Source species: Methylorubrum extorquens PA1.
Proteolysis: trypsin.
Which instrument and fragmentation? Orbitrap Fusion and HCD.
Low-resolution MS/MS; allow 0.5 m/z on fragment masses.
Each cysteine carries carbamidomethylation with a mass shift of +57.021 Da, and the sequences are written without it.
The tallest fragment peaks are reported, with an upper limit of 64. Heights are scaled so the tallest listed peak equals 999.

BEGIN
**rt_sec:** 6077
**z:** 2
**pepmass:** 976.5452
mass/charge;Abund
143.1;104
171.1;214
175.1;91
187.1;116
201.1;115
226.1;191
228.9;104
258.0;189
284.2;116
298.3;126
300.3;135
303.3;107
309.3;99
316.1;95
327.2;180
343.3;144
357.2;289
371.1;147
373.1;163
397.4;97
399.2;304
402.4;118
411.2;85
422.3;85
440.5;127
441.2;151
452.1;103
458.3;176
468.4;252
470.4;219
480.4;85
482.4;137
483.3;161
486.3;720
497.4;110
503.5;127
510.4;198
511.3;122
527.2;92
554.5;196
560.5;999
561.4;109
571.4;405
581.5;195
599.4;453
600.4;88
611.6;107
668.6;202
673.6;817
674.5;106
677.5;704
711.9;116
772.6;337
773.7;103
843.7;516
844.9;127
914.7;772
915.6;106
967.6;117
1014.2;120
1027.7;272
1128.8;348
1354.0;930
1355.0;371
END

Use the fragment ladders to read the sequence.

Charge 2+ and m/z 976.5452 put the neutral mass of the precursor at 1951.076 Da.

In the y series, reading runs from the C-terminus and begins at water plus a proton (19.018):
y1 175.1: +156.1 = R
y2 303.3: +128.2 = K/Q
y3 402.4: +99.1 = V
y4 503.5: +101.1 = T
y5 560.5: +57.0 = G
y6 673.6: +113.1 = L/I
y7 772.6: +99.0 = V
y8 843.7: +71.1 = A
y9 914.7: +71.0 = A
y10 1027.7: +113.0 = L/I
y11 1128.8: +101.1 = T
y13 1354.0: +225.2 = a mass that would fit K/Q + P
The whole peptide (MH+) lies 598.1 above the last y ion, matching an open gap

Here is the b series, read from the N-terminus and starting from a proton (1.007):
b2 171.1: +170.1 = a mass that would fit A + V, or G + L/I
b3 284.2: +113.1 = L/I
b4 399.2: +115.0 = D
b5 470.4: +71.2 = A
b6 599.4: +129.0 = E

These singly charged ions give only part of the sequence: <170.1>LDAE<225.2>TLAAVLGTV(K/Q)R. Read L as L or I.

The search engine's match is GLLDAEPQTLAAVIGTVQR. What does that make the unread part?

170.1 = GL (calculated 170.106)
225.2 = PQ (calculated 225.111)
Calculated mass 1951.074 Da; observed 1951.076 Da.

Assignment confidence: very high
Fragment matches: y1+ 175.1 | y2+ 303.3 | y3+ 402.4 | y4+ 503.5 | y5+ 560.5 | y6+ 673.6 | y7+ 772.6 | y8+ 843.7 | y9+ 914.7 | y10+ 1027.7 | y11+ 1128.8 | y13+ 1354.0 | y13++ 677.5 | b2+ 171.1 | b3+ 284.2 | b4+ 399.2 | b5+ 470.4 | b6+ 599.4 | b6-H2O+ 581.5 | a6+ 571.4 | p-H2O++ 967.6 | y5+ isotope 561.4 | b6+ isotope 600.4 | y6+ isotope 674.5 | y7+ isotope 773.7 | y8+ isotope 844.9 | y9+ isotope 915.6 | y13+ isotope 1355.0